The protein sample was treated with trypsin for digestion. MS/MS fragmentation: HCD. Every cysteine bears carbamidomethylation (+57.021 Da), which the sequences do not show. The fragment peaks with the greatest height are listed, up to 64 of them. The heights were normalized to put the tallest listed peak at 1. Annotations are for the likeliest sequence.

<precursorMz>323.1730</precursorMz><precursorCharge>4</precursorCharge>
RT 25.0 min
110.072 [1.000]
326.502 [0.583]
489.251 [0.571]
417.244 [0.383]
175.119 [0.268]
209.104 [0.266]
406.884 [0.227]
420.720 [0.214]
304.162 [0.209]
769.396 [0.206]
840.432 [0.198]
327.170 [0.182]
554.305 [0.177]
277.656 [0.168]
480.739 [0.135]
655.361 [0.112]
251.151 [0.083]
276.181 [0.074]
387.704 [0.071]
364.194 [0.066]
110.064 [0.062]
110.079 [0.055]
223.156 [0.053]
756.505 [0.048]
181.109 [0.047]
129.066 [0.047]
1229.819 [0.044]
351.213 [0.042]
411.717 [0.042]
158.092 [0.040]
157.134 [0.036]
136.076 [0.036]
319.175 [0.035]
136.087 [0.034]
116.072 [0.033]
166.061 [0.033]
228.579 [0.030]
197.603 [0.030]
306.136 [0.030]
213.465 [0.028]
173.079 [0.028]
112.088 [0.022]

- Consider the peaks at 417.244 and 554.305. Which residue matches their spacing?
  A difference of 137.061 is observed; it matches histidine (H), residue mass 137.059.

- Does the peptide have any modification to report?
  None.

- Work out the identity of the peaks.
  y1 +R 175.119, y2 +E 304.162, y3 +L 417.244, y4 +H 554.305, y4 2+ 277.656, y5 +T 655.361, y6 +N 769.396, y7 +A 840.432, y7 2+ 420.720, y8 2+ +H 489.251, y8 3+ 326.502, y9 3+ +I 364.194, y11 3+ +GA 406.884, b2 +AG 129.066, y1-NH3 158.092, y5-H2O 2+ 319.175, y7-H2O 2+ 411.717, y8-NH3 2+ 480.739, int(HA-CO) 181.109, int(HA) 209.104, int(IH-CO) 223.156, int(IH) 251.151, imm H 110.072, imm R-NH3 112.088

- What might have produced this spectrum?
    AGAIHANTHLER (confident, 99%)

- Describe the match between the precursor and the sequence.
  Calculation gives m/z 323.1732, hence an error of -0.6 ppm.